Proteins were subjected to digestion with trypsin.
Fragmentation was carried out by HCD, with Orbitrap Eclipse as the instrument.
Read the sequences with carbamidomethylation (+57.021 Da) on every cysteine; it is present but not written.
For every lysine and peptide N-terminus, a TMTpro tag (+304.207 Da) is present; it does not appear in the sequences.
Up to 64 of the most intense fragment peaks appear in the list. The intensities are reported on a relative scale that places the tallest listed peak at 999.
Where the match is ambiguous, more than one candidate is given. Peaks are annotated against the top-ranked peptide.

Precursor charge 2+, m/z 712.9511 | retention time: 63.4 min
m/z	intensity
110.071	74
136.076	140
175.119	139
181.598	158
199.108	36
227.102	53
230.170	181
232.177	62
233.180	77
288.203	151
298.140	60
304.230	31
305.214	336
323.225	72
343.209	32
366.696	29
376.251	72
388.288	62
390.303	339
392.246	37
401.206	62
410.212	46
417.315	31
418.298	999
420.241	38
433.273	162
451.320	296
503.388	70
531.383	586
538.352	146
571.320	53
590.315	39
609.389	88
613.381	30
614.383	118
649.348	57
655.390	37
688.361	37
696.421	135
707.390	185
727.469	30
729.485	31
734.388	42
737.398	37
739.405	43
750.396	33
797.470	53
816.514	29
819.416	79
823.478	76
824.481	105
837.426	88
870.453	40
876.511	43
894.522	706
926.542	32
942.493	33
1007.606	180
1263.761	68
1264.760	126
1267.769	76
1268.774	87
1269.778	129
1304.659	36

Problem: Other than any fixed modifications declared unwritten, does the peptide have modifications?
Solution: None.

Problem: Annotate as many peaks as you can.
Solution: b1 (418.30); y6 (894.52); b2 (531.38); a1 (390.30); intact tag (305.21); y1 (451.32); y7 (1007.61); y2 (538.35); y4 (696.42); y3 (609.39); a2 (503.39); y5 (797.47); y6-18 (876.51); internal PT (199.11); b4 (729.49); b5 (816.51)

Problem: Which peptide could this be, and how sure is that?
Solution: IIPTSASK
Match confidence: near certain

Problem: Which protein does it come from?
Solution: Vesicle-associated membrane protein-associated protein B (Vapb, Q9QY76), residues 140 to 147.

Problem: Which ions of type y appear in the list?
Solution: y1, y2, y3, y4, y5, y6 and y7.